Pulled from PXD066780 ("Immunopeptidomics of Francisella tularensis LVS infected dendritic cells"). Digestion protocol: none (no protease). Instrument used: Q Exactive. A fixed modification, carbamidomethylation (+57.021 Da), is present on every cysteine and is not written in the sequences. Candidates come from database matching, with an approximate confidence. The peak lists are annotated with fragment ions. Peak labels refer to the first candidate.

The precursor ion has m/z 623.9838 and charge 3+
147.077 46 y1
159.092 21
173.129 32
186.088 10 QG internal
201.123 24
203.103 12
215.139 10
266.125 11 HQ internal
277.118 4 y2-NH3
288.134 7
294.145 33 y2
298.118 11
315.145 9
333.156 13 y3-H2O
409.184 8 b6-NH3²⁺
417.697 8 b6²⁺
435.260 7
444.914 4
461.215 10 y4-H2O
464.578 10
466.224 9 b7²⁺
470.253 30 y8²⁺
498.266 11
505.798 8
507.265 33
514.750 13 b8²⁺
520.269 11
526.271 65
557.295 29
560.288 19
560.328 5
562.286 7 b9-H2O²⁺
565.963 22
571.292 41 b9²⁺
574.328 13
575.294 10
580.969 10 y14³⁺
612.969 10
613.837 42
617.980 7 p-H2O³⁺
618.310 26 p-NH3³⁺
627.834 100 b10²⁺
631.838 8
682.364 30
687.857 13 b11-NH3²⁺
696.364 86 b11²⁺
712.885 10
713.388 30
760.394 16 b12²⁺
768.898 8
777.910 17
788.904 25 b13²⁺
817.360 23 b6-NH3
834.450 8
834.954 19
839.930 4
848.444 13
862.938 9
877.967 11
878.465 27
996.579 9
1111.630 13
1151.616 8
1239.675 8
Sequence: EDRRYNPPIIHQGFQ
Est. probability: 99%
Formula: C83H124N26O24; Monoisotopic mass: 1868.9282 Da; Error: +0.7 ppm; Bond coverage: 10 of 14; Source protein: C-C motif chemokine 6 (Ccl6, P27784); Protein positions: 30-44; Taxon: Mus musculus; Observed mass: 1868.930 Da; Order not shown by the fragments: D2-N6